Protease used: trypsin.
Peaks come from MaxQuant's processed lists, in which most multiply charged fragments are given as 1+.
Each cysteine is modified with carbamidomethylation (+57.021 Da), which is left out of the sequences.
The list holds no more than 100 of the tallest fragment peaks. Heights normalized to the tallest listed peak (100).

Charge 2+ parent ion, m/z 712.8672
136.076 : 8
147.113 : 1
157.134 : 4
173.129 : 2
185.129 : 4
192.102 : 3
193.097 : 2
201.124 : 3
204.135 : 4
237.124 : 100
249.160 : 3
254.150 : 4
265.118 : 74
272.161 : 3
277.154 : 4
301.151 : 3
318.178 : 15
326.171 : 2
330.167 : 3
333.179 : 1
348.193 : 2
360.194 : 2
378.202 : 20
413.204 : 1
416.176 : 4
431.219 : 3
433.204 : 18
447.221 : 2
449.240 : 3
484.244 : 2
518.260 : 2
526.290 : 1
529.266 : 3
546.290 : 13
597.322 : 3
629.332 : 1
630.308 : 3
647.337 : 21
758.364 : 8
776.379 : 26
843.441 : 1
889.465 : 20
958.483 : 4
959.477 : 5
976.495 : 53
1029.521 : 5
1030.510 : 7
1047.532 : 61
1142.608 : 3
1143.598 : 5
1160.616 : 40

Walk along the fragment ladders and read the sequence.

From precursor m/z 712.8672 and charge 2+, the neutral mass comes to 1423.720 Da.

Here is the y series, read from the C-terminus and starting from water plus a proton (19.018):
y1 147.113: +128.095 = K
y2 204.135: +57.022 = G
y3 318.178: +114.043 = N
y4 433.204: +115.026 = D
y5 546.290: +113.086 = L/I
y6 647.337: +101.047 = T
y7 776.379: +129.042 = E
y8 889.465: +113.086 = L/I
y9 976.495: +87.030 = S
y10 1047.532: +71.037 = A
y11 1160.616: +113.084 = L/I
Step from the final y ion to the whole peptide (MH+): 264.11 = a gap (could be T + Y, in either order)

The b series goes from the N-terminus, and its starting value is a proton (1.007):
b2 265.118: +264.111 = a gap (could be T + Y, in either order)
b3 378.202: +113.084 = L/I
b4 449.240: +71.038 = A

Partial sequence: [264.111 Da]LASLETLDNGK. I and L are not distinguished.

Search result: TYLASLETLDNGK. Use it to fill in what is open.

264.111: TY, 264.111 by calculation
The whole peptide comes to 1423.719 Da, against 1423.720 measured.

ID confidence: secure, 99%
Fragment ions: 147.113: y1 +K | 204.135: y2 +G | 318.178: y3 +N | 433.204: y4 +D | 546.290: y5 +L | 647.337: y6 +T | 776.379: y7 +E | 889.465: y8 +L | 976.495: y9 +S | 1047.532: y10 +A | 1160.616: y11 +L | 265.118: b2 +TY | 378.202: b3 +L | 449.240: b4 +A | 301.151: y3-NH3 | 416.176: y4-NH3 | 529.266: y5-NH3 | 629.332: y6-H2O | 630.308: y6-NH3 | 758.364: y7-H2O | 958.483: y9-H2O | 959.477: y9-NH3 | 1029.521: y10-H2O | 1030.510: y10-NH3 | 1142.608: y11-H2O | 1143.598: y11-NH3 | 360.194: b3-H2O | 518.260: b5-H2O | 237.124: a2 | 157.134: int(LA-CO) | 173.129: int(SL-CO) | 185.129: int(LA) | 201.124: int(SL) | 249.160: int(YL-CO) | 254.150: int(LAS-H2O) | 272.161: int(LAS) | 277.154: int(YL) | 330.167: int(SLE) | 348.193: int(YLA) | 136.076: imm Y